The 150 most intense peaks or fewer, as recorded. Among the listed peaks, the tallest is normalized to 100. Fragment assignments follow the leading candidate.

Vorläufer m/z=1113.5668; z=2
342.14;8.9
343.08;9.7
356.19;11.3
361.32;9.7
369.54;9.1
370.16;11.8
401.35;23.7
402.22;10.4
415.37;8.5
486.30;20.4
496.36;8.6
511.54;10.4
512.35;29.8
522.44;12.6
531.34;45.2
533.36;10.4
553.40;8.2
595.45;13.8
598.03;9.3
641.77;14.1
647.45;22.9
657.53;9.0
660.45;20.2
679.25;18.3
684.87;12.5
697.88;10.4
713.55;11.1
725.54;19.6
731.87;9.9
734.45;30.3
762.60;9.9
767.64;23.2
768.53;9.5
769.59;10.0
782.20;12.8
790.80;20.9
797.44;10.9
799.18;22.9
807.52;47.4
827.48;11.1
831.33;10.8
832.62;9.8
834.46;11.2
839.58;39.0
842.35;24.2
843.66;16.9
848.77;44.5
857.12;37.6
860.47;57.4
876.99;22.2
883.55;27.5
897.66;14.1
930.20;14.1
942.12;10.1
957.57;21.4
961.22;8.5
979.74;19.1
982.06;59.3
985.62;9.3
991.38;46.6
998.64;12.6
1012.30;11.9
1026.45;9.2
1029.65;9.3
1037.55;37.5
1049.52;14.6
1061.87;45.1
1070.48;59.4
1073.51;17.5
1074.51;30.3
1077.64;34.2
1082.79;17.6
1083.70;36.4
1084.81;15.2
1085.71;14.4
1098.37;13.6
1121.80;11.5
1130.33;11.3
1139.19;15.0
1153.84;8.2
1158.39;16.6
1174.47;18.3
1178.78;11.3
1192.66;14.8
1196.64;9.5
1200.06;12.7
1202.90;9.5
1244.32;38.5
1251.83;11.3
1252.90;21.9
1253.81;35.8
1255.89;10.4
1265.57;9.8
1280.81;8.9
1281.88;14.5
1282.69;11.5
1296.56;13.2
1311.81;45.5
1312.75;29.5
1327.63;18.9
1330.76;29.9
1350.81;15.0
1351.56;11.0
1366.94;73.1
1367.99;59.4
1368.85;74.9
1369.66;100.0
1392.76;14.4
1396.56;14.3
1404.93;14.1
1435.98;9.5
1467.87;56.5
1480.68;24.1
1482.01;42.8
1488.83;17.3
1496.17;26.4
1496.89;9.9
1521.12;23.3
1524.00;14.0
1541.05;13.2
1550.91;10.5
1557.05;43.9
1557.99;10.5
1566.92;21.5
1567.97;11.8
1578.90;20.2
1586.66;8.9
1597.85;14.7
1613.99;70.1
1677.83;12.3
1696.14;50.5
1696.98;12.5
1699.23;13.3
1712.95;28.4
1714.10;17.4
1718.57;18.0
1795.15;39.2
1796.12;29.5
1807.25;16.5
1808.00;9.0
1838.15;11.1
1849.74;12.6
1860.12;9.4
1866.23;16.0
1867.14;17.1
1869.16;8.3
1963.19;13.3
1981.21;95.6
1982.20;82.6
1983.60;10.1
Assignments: 361.32 is y3 | 531.34 is y5 | 660.45 is y6 | 860.47 is y8 | 1202.90 is y11 | 1330.76 is y12 | 1557.05 is y14 | 1613.99 is y15 | 807.52 is y15 2+ | 1712.95 is y16 | 857.12 is y16 2+ | 767.64 is b8 | 1251.83 is b12 | 1366.94 is b13 | 1566.92 is b15 | 1696.14 is b16 | 848.77 is b16 2+ | 1795.15 is b17 | 1866.23 is b18 | 1981.21 is b19 | 991.38 is b19 2+ | 843.66 is y8-NH3 | 496.36 is b5-H2O | 595.45 is b6-H2O | 1963.19 is b19-H2O | 768.53 is b8 13C | 1367.99 is b13 13C | 1557.99 is y14 13C | 1567.97 is b15 13C | 1696.98 is b16 13C | 1714.10 is y16 13C | 1796.12 is b17 13C | 1867.14 is b18 13C | 1982.20 is b19 13C
Call: ITGIEVGPEQRADEAEVADVK
Reliability: almost certain
Precursor mass error: +0.7 ppm
Intensity explained: 34%
Bond coverage: 13 of 20
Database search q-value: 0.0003
Protein's organism: Haloferax volcanii
Measured neutral mass: 2225.119 Da

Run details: The sample is from Haloferax volcanii. The study maps the protein-protein interaction network of archaeal translation initiation factors and RNA polymerase subunits in Haloferax volcanii. N-terminally His6-tagged baits were overproduced in deletion or wild-type strains, affinity isolated under high salt, and co-isolated proteins identified by LC-MS/MS, with DHFR-overproducing and empty-vector strains as negative controls, in three biological replicates. The protease used was trypsin. Note that the data were acquired on LTQ Orbitrap Velos with CID fragmentation. Fragments were measured at unit resolution, so match them within 0.5 m/z.